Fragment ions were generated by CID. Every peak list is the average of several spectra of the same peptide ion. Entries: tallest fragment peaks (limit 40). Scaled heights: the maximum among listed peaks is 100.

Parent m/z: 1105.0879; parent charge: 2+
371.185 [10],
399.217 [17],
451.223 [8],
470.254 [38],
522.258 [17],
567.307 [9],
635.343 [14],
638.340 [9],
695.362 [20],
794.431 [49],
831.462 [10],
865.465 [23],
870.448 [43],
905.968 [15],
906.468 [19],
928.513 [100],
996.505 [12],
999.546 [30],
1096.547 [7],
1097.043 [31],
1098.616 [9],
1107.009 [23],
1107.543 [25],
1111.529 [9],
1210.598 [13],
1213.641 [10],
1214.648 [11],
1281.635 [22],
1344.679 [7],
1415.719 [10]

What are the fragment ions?
451.22 [y3]; 522.26 [y4]; 635.34 [y5]; 831.46 [y7]; 928.51 [y8]; 999.55 [y9]; 1098.62 [y10]; 1213.64 [y11]; 1344.68 [y12]; 1415.72 [y13]; 870.45 [y17^2]; 905.97 [y18^2]; 399.22 [b4]; 470.25 [b5]; 567.31 [b6]; 638.34 [b7]; 695.36 [b8]; 794.43 [b9]; 865.47 [b10]; 996.51 [b11]; 1111.53 [b12]; 1210.60 [b13]; 1281.64 [b14]; 906.47 [y18^2 M+1]; 1214.65 [y11 M+1]

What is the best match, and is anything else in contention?
AVVEAPAGVAMDVAPPVIAFER 99%

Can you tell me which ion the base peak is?
The peak at m/z 928.513 is y8: the last 8 residues (PPVIAFER), charge 1+.

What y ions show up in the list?
y3, y4, y5, y7, y8, y9, y10, y11, y12, y13, y17 and y18.